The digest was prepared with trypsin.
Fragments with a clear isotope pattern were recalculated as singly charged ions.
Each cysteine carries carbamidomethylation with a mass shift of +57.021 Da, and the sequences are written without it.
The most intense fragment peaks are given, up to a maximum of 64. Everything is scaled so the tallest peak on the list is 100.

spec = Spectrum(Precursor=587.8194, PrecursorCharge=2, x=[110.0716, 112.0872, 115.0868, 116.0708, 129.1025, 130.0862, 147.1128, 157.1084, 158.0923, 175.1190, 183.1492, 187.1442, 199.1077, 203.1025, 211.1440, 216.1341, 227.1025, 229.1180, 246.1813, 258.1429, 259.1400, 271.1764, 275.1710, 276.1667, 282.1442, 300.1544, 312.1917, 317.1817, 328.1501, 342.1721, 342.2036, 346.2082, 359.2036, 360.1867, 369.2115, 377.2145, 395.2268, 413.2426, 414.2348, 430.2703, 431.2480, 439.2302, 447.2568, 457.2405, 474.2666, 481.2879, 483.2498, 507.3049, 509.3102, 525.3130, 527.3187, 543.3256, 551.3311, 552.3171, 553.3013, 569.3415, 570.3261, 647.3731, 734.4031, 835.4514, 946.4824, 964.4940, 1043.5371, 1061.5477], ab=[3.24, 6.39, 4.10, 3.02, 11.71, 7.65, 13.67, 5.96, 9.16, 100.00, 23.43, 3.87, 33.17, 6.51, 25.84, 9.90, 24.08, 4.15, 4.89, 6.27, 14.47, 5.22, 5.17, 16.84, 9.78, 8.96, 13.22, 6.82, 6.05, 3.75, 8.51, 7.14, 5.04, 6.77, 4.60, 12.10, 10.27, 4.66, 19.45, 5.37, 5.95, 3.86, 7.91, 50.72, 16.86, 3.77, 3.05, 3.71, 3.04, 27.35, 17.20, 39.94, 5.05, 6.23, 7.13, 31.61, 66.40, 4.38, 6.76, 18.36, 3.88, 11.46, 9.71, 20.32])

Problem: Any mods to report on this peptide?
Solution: Negative.

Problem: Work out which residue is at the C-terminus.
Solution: Lysine (K).

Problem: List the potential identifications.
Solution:
1) IPETSSLTAQK	confident, 99%

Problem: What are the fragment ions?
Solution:
129.1025 → y1-H2O
130.0862 → y1-NH3
147.1128 → y1
183.1492 → a2
211.1440 → b2
258.1429 → y2-NH3
275.1710 → y2
312.1917 → a3
328.1501 → int(PET)
346.2082 → y3
414.2348 → int(LTAQ)
447.2568 → y4
647.3731 → y6
734.4031 → y7
835.4514 → y8
946.4824 → y9-H2O
964.4940 → y9
1043.5371 → y10-H2O
1061.5477 → y10

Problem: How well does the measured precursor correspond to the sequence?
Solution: Computed m/z 587.8193, giving +0.1 ppm error.